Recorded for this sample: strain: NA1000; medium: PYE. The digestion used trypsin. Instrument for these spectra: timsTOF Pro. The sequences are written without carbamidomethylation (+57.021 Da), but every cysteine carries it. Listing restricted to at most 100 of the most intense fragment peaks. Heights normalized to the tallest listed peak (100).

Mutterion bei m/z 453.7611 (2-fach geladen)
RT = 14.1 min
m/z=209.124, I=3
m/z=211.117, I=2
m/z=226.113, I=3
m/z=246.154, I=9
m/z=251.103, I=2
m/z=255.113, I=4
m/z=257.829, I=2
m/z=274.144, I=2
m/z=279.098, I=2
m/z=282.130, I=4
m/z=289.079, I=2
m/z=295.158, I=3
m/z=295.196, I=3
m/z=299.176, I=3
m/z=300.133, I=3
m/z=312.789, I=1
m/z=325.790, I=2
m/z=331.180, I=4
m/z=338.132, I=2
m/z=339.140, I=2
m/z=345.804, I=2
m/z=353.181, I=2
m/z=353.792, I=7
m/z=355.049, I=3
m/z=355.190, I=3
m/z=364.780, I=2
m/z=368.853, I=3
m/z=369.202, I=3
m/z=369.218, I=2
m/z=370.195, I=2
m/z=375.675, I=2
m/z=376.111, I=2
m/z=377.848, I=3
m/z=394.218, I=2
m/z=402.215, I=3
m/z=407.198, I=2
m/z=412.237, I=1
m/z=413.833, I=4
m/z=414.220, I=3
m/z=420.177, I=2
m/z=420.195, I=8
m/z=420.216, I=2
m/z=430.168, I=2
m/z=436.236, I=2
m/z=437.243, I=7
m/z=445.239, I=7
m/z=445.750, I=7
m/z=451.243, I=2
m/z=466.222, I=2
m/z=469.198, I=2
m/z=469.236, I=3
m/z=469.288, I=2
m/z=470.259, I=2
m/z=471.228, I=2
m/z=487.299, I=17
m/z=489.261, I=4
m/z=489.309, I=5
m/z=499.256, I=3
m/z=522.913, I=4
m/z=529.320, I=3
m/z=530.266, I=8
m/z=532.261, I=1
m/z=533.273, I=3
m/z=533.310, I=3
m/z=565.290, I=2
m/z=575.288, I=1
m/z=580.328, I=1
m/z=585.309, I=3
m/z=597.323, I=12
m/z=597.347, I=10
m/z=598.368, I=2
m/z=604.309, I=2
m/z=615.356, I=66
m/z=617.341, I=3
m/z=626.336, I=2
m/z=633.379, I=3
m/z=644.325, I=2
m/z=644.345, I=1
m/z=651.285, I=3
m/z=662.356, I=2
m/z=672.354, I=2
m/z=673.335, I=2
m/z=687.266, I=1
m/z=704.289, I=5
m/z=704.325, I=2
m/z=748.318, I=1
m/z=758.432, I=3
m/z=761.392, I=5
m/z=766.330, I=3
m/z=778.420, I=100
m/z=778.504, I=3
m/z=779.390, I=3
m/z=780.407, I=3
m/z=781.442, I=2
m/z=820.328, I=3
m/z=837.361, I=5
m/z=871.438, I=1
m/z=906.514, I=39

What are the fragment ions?
246.154 y2, 487.299 y4, 615.356 y5, 778.420 y6, 469.288 y4-18, 761.392 y6-17, 402.215 b3-18, 530.266 b4-18, 644.345 b5-17, 906.514 parent, 533.273 internal YQQL

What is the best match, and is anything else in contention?
1) KYQQLAR, 95%